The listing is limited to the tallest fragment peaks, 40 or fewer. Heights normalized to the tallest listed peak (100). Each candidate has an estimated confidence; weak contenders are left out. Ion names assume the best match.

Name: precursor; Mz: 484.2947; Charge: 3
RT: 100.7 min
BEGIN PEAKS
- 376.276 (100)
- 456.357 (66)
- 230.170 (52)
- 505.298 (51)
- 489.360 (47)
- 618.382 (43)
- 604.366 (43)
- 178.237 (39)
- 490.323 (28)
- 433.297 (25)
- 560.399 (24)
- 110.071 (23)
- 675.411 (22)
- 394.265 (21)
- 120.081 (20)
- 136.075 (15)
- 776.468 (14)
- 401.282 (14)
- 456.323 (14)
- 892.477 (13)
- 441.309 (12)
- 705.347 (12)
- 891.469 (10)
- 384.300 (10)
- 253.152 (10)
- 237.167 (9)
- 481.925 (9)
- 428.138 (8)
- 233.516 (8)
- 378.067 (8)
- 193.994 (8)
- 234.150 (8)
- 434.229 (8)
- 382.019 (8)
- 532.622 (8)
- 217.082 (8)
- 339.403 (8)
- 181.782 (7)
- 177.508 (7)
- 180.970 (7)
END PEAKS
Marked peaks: 376.276: y1 | 489.360: y2 | 560.399: y3 | 776.468: y5 | 505.298: b2 | 604.366: b3 | 675.411: b4 | 891.469: b6 | 120.081: immonium F | 230.170: cleaved tag
Putative IDs:
* (tmt)-FQVATDALK(tmt) (99%)
Modifications: a TMT 6/10/11-plex tag on the N-terminus and a TMT 6/10/11-plex tag on K9
Theoretical neutral mass: 1449.8597 Da
Precursor mass error: +1.8 ppm
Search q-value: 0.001
Taxon: Felis catus
Neutral mass: 1449.862 Da

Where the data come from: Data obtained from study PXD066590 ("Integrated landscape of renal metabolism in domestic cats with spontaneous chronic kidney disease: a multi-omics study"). organism=Felis catus. The sample: material: kidney medulla. Enzymatic digestion was performed using trypsin. The instrument in this experiment was Orbitrap Fusion Lumos.